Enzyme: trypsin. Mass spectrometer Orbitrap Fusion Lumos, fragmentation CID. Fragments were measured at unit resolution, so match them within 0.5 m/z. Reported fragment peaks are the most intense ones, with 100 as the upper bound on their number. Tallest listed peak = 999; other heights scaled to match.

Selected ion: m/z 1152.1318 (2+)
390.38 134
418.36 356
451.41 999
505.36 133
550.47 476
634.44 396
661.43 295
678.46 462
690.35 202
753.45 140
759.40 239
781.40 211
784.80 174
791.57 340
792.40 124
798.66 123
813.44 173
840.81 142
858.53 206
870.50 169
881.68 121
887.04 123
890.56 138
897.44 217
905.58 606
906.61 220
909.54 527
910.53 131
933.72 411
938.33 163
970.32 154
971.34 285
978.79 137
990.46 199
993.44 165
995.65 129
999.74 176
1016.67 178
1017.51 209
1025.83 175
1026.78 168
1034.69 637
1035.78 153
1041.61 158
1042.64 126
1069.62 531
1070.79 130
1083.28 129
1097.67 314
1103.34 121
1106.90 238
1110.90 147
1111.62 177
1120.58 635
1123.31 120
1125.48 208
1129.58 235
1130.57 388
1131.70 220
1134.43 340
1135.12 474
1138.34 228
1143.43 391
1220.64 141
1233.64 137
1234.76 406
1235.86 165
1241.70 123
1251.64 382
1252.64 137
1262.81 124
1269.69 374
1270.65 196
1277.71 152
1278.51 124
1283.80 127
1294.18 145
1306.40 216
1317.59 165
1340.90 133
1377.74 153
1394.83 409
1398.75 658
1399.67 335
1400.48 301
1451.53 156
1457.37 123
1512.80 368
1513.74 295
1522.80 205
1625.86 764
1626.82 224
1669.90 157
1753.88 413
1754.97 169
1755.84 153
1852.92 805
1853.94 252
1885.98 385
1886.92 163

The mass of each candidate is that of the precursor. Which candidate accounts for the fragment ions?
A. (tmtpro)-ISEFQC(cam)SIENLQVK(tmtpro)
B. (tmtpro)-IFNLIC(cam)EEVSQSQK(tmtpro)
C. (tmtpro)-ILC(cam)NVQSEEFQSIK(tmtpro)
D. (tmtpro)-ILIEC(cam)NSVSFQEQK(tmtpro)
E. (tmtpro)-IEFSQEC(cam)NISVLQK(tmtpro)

A

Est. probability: 99%
Annotation: 390.38 (a1), 418.36 (b1), 451.41 (y1), 505.36 (b2), 550.47 (y2), 634.44 (b3), 661.43 (y3-NH3), 678.46 (y3), 753.45 (a4), 781.40 (b4), 791.57 (y4), 792.40 (y4 M+1), 905.58 (y5), 906.61 (y5 M+1), 909.54 (b5), 910.53 (b5 M+1), 1016.67 (y6-H2O), 1034.69 (y6), 1035.78 (y6 M+1), 1041.61 (a6), 1069.62 (b6), 1070.79 (b6 M+1), 1143.43 (precursor-H2O 2+), 1234.76 (y8), 1235.86 (y8 M+1), 1241.70 (a8), 1251.64 (b8-H2O), 1269.69 (b8), 1270.65 (b8 M+1), 1377.74 (y9-NH3), 1394.83 (y9), 1398.75 (b9), 1399.67 (b9 M+1), 1512.80 (b10), 1513.74 (b10 M+1), 1522.80 (y10), 1625.86 (b11), 1626.82 (b11 M+1), 1669.90 (y11), 1753.88 (b12), 1754.97 (b12 M+1), 1852.92 (b13), 1853.94 (b13 M+1), 1885.98 (y13), 1886.92 (y13 M+1)